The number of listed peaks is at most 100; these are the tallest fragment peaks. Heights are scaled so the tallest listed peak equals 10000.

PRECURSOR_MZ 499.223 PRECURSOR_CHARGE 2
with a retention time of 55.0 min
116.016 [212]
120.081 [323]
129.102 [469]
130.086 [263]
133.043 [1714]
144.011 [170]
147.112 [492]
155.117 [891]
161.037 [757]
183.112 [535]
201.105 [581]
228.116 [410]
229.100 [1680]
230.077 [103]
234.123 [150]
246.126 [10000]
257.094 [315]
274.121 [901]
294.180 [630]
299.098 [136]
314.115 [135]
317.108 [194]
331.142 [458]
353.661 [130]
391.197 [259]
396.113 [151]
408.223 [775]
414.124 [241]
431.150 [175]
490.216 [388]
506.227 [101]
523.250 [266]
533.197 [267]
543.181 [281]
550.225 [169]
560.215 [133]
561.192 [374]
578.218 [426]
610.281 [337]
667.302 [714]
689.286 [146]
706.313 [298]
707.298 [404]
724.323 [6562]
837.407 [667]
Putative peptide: C(+57.02)LGGSDNFK
Conf.: very strong, 99%
Mods: carbamidomethylation on C1; Molecular formula: C41H64N12O15S; Calculated mass: 996.4335 Da; Taxon: Homo sapiens; Measured neutral mass: 996.431 Da
Ion assignments: 147.112 y1+, 294.180 y2+, 408.223 y3+, 523.250 y4+, 610.281 y5+, 667.302 y6+, 724.323 y7+, 837.407 y8+, 274.121 b2+, 331.142 b3+, 129.102 y1-H2O+, 130.086 y1-NH3+, 391.197 y3-NH3+, 506.227 y4-NH3+, 706.313 y7-H2O+, 707.298 y7-NH3+, 353.661 y7-H2O++, 133.043 a1+, 246.126 a2+, 490.216 precursor-H2O++, 230.077 internal DN, 299.098 internal SDN-H2O, 317.108 internal SDN, 120.081 immonium F

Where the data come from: The sample was prepared from Homo sapiens. Sample conditions: material: colorectal tissue, microdissected cells (FFPE); clinical group: normal mucosa. Fragmentation by HCD.